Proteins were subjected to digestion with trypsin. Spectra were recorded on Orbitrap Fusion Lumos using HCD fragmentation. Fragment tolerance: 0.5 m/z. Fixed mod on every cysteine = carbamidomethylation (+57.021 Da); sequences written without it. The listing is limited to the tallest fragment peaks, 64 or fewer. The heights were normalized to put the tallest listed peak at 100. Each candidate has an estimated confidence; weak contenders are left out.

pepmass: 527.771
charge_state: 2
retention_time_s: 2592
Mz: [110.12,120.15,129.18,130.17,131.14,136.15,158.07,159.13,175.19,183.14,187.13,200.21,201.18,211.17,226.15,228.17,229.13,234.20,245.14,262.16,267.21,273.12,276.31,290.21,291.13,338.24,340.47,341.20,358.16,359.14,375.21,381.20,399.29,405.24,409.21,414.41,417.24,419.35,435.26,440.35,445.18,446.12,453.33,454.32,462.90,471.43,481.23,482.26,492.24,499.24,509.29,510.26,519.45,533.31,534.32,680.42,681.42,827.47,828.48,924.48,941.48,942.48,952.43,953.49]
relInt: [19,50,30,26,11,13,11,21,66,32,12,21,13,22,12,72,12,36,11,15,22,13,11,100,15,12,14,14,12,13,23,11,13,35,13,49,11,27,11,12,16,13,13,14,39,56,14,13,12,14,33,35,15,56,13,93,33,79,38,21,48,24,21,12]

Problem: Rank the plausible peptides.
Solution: INFFKDDR (firm, 99%)

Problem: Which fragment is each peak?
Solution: 290.21 -> y(2) | 680.42 -> y(5) | 827.47 -> y(6) | 228.17 -> b(2) | 175.19 -> y(1) | 533.31 -> y(4) | 471.43 -> y(7)++ | 120.15 -> imm F | 414.41 -> y(6)++ | 941.48 -> y(7) | 828.48 -> y(6) iso1 | 405.24 -> y(3) | 681.42 -> y(5) iso1 | 942.48 -> y(7) iso1 | 375.21 -> b(3) | 267.21 -> y(4)++ | 211.17 -> b(2)-NH3 | 924.48 -> y(7)-NH3 | 200.21 -> a(2) | 534.32 -> y(4) iso1 | 358.16 -> b(3)-NH3